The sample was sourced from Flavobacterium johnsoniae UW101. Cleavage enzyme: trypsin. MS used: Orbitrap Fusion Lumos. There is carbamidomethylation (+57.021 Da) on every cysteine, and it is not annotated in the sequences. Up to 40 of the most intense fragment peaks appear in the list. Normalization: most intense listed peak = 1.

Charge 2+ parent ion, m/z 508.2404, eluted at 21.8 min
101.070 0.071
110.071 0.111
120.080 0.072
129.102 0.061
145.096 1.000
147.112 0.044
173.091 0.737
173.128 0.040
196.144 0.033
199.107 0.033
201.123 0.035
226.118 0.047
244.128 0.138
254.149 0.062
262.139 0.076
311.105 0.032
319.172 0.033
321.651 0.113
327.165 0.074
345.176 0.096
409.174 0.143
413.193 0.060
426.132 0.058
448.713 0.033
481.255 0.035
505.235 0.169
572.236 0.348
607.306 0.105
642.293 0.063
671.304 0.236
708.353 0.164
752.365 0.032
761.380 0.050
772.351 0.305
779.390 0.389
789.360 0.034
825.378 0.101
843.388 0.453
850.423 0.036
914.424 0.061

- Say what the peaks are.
  m/z 147.112: y_1 +K
m/z 262.139: y_2 +D
m/z 409.174: y_3 +M[Oxidation]
m/z 572.236: y_4 +Y
m/z 671.304: y_5 +V
m/z 772.351: y_6 +T
m/z 843.388: y_7 +A
m/z 914.424: y_8 +A
m/z 173.091: b_2 +TA
m/z 244.128: b_3 +A
m/z 345.176: b_4 +T
m/z 607.306: b_6 +VY
m/z 129.102: y_1-H2O
m/z 708.353: y_6-CH4SO
m/z 779.390: y_7-CH4SO
m/z 825.378: y_7-H2O
m/z 413.193: y_7-H2O²⁺
m/z 850.423: y_8-CH4SO
m/z 448.713: y_8-H2O²⁺
m/z 226.118: b_3-H2O
m/z 327.165: b_4-H2O
m/z 145.096: a_2
m/z 173.128: TV-CO internal
m/z 201.123: TV internal
m/z 311.105: YM[Oxidation] internal
m/z 426.132: YM[Oxidation]D internal

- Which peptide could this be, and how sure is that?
  TAATVYM[Oxidation]DK
Conf.: secure, 99%
Close rivals: -

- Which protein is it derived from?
  SusC-like TonB-dependent receptor (Fjoh_0736, A5FLZ8), residues 785 to 793.

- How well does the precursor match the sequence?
  m/z (calc) = 508.2419; error = -2.9 ppm.